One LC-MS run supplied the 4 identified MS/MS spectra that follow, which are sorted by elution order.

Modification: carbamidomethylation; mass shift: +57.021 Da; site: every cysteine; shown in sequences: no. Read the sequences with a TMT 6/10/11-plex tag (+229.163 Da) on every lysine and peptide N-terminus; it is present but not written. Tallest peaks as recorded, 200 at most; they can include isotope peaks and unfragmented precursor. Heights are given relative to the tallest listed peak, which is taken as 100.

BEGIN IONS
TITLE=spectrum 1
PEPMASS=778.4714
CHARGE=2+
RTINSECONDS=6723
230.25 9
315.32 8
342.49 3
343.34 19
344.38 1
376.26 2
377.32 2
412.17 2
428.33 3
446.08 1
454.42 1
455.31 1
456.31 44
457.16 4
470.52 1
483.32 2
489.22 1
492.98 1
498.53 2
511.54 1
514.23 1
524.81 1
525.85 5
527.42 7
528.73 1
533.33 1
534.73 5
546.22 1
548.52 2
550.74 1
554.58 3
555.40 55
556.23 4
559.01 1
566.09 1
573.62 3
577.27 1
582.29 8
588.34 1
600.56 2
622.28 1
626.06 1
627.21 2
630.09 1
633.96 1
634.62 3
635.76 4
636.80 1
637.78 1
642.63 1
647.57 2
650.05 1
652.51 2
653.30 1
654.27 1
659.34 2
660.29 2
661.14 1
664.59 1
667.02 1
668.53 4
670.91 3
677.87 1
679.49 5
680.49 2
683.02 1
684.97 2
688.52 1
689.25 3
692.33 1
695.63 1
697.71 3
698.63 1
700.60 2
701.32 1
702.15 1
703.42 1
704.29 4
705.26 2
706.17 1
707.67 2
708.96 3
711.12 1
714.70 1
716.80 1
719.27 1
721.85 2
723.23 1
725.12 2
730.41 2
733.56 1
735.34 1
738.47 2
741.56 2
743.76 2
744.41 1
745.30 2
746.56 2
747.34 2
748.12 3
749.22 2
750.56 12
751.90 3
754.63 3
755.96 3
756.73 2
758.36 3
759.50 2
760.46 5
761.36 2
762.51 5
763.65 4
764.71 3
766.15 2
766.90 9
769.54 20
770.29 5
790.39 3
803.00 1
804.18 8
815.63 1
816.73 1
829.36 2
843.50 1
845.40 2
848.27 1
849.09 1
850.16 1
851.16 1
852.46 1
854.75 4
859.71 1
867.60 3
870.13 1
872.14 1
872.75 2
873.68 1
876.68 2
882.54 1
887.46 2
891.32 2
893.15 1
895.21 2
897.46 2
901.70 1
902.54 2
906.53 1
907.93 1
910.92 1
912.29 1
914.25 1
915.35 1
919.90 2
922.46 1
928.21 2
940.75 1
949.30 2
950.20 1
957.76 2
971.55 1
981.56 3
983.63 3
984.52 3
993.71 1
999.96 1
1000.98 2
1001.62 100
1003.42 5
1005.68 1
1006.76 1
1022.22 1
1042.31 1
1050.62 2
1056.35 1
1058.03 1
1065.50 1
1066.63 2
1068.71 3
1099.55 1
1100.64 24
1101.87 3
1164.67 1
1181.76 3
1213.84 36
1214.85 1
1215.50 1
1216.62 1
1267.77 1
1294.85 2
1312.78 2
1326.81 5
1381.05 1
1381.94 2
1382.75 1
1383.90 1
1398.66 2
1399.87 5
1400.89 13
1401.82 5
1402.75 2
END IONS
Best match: ILVPNTNSLISR
How sure: 0.99
Other candidates: none close
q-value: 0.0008; Organism: Paratrimastix pyriformis; Measured neutral mass: 1554.928 Da
Assigned peaks: 1001.62 y9, 555.40 b3, 456.31 b2, 1213.84 y11, 1100.64 y10, 769.54 parent-H2O(2+), 343.34 b1, 766.90 b5, 315.32 a1, 527.42 a3, 556.23 b3 13C, 457.16 b2 13C, 1068.71 b8, 867.60 b6, 428.33 a2, 983.63 y9-H2O, 634.62 b4-H2O, 981.56 b7, 790.39 y7, 1181.76 b9, 1294.85 b10, 1050.62 b8-H2O, 1381.94 b11, 1382.75 b11 13C, 1214.85 y11 13C

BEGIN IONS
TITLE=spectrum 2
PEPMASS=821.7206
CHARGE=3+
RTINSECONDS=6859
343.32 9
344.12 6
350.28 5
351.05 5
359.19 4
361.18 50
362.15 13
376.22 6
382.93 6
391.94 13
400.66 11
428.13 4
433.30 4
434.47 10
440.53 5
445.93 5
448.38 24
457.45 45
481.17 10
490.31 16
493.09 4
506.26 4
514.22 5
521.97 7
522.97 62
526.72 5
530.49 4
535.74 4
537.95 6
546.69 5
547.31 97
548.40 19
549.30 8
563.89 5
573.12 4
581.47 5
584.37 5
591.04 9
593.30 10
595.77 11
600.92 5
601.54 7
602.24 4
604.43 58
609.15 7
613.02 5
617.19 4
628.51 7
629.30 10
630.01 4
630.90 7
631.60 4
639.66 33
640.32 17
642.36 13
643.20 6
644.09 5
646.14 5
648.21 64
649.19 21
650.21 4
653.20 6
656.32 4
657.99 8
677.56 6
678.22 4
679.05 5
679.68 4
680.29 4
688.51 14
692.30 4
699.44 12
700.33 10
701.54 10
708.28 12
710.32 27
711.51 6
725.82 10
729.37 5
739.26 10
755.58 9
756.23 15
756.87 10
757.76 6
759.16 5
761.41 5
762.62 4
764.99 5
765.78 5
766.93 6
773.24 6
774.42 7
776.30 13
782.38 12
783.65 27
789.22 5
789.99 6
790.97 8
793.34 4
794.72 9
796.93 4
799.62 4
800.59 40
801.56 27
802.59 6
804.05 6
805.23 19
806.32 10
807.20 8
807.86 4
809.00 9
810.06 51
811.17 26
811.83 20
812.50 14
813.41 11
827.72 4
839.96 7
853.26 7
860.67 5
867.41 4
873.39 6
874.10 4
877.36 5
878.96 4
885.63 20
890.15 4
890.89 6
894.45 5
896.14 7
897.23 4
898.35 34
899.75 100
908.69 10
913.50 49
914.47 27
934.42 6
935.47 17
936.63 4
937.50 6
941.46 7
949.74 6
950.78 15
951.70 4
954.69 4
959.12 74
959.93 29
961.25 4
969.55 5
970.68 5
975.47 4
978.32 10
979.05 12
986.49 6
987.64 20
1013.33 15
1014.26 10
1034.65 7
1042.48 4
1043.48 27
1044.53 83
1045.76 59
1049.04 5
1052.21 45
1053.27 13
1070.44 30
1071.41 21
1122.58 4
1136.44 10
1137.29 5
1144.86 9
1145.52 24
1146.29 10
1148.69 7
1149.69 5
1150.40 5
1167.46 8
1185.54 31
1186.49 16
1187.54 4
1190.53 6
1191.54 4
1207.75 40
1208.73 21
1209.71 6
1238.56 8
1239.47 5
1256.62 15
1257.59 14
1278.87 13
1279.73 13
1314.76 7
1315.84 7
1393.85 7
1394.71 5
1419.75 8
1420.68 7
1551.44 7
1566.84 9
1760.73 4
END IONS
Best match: INGQGTLMYADGDSYTGEWR
How sure: 0.99
Other candidates: none close
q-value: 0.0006; Organism: Paratrimastix pyriformis; Measured neutral mass: 2462.140 Da
Assigned peaks: 899.75 b15-H2O(2+), 547.31 y4, 1044.53 b8, 959.12 b16(2+), 648.21 y5, 604.43 b9(2+), 361.18 y2, 913.50 b7, 1052.21 b18(2+), 457.45 b2 or b7(2+), 1207.75 b9, 800.59 b6, 898.35 y7, 639.66 b10(2+), 1185.54 y10, 1070.44 y9, 783.65 b13(2+), 914.47 b7 13C, 710.32 y12(2+), 801.56 b6 13C, 1208.73 b9 13C, 649.19 y5 13C, 1071.41 y9 13C, 987.64 b17(2+), 548.40 y4 13C, 1186.49 y10 13C, 490.31 y3, 1013.33 y8, 1256.62 y11, 1257.59 y11 13C, 688.51 b11-H2O(2+), 362.15 y2 13C, 642.36 b4, 776.30 y13(2+), 699.44 b5, 782.38 b6-H2O, 725.82 b12(2+), 908.69 b15(2+), 593.30 y10(2+), 1014.26 y8 13C, 343.32 b1, 1144.86 b19(2+), 1419.75 y12, 1420.68 y12 13C, 643.20 b4 13C, 514.22 b3

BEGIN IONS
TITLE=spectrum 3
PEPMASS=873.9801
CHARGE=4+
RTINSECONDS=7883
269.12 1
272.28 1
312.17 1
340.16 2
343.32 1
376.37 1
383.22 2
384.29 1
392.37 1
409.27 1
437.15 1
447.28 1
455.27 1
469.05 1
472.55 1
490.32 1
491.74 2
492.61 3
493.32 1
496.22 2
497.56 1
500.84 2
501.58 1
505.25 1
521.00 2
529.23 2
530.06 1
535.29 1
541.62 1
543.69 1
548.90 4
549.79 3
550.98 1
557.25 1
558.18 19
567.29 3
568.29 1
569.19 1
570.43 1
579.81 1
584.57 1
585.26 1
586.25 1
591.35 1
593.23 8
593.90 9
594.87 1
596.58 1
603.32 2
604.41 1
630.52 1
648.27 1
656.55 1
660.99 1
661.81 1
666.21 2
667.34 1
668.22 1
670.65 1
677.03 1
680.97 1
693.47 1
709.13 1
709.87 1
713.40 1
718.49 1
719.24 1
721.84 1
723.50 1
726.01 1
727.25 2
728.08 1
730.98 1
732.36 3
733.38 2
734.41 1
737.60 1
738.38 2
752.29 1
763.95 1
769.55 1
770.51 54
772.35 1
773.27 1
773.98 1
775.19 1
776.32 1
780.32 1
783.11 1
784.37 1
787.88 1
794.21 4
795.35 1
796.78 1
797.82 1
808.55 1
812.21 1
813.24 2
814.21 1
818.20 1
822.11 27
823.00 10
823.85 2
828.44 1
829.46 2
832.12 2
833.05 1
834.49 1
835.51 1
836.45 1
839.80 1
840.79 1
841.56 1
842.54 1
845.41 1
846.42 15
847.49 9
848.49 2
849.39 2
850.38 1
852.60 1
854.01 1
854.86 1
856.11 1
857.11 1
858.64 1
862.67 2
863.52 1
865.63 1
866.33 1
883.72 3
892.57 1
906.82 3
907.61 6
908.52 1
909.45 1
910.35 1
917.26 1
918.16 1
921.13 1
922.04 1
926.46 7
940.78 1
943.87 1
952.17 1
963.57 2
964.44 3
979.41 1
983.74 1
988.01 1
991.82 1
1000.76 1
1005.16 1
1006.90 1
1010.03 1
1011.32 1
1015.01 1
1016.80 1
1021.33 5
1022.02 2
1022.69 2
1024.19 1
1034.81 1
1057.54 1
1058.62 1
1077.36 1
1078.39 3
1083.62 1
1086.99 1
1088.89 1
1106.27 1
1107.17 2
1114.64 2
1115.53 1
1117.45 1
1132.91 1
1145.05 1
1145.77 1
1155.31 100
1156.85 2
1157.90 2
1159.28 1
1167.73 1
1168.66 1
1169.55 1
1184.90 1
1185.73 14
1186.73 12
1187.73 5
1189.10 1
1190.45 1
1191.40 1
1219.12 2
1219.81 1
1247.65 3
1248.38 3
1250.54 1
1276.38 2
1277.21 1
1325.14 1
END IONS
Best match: IFLENPGGGAPGLDLAVPAGGPAPSPQGGQLRPR
How sure: 0.90
Other candidates: none close
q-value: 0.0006; Organism: Paratrimastix pyriformis; Measured neutral mass: 3491.891 Da
Assigned peaks: 770.51 y24(3+), 822.11 y17(2+), 558.18 b9(2+), 846.42 b5, 1185.73 b10, 1186.73 b10 13C, 847.49 b5 13C, 1021.33 y21(2+), 732.36 b4, 906.82 y19(2+), 963.57 y20(2+), 829.46 b5-NH3

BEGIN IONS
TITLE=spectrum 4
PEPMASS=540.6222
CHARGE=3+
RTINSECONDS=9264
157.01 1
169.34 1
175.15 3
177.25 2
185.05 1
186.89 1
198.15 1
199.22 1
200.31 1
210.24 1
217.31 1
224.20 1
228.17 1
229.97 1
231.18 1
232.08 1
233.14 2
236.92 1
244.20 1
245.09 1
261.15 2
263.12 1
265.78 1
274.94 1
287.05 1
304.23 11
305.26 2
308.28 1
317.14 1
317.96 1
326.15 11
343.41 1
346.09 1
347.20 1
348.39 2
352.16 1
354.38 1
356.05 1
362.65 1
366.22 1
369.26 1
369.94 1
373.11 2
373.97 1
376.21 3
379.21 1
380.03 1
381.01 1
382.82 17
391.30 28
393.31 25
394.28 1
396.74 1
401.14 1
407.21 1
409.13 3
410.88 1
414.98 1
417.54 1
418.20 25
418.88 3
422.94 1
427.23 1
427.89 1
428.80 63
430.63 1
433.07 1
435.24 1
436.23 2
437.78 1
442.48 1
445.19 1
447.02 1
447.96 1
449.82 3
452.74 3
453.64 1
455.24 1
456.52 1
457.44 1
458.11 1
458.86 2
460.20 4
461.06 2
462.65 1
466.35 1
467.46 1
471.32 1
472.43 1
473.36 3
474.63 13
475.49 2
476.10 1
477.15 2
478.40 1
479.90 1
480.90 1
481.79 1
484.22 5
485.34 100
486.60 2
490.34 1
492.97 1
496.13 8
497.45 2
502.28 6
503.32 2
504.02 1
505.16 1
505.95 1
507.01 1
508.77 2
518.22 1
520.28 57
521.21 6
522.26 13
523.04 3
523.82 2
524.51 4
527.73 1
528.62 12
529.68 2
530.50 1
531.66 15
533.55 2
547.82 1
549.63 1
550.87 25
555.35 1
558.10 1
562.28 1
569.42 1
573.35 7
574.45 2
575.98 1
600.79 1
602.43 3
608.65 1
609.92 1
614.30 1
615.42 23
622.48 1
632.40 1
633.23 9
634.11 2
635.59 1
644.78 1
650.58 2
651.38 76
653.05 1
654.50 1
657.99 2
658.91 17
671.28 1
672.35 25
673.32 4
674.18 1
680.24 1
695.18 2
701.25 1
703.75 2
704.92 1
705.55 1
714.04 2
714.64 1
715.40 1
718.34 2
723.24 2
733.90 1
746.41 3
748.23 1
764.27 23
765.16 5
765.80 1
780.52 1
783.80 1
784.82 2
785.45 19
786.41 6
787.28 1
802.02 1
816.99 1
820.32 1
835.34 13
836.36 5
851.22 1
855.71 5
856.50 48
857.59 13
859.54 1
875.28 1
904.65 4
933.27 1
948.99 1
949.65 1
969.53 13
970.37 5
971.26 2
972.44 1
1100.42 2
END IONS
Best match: LDDVLALMESER
How sure: 0.99
Other candidates: none close
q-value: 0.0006; Organism: Paratrimastix pyriformis; Measured neutral mass: 1618.845 Da
Assigned peaks: 485.34 b7(2+), 651.38 y5, 428.80 b6(2+), 520.28 y4, 856.50 b6, 391.30 y3, 672.35 b4, 393.31 b5(2+), 550.87 b8(2+), 418.20 y7(2+), 764.27 y6, 615.42 b9(2+), 785.45 b5, 658.91 b10(2+), 382.82 y6(2+), 969.53 b7, 474.63 y8(2+), 835.34 y7, 857.59 b6 13C, 304.23 y2, 326.15 y5(2+), 633.23 y5-H2O, 573.35 b3, 521.21 y4 13C, 786.41 b5 13C, 502.28 y4-H2O, 970.37 b7 13C, 836.36 y7 13C, 765.16 y6 13C, 673.32 b4 13C, 524.51 y9(2+), 175.15 y1, 634.11 y5-H2O 13C, 574.45 b3 13C, 503.32 y4-H2O 13C

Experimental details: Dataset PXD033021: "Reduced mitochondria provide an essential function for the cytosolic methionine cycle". The sample was prepared from Paratrimastix pyriformis. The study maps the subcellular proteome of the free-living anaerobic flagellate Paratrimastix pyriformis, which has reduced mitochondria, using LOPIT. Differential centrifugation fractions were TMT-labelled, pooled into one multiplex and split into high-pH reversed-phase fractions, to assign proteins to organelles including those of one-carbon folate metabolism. Sample details: material: cells; tmt channels: differential centrifugation subcellular fractions (LOPIT). Peptides were generated by digestion with trypsin. Fragment spectra were generated by CID and measured on Orbitrap Fusion. Fragment masses are of low resolution, good to about 0.5 m/z.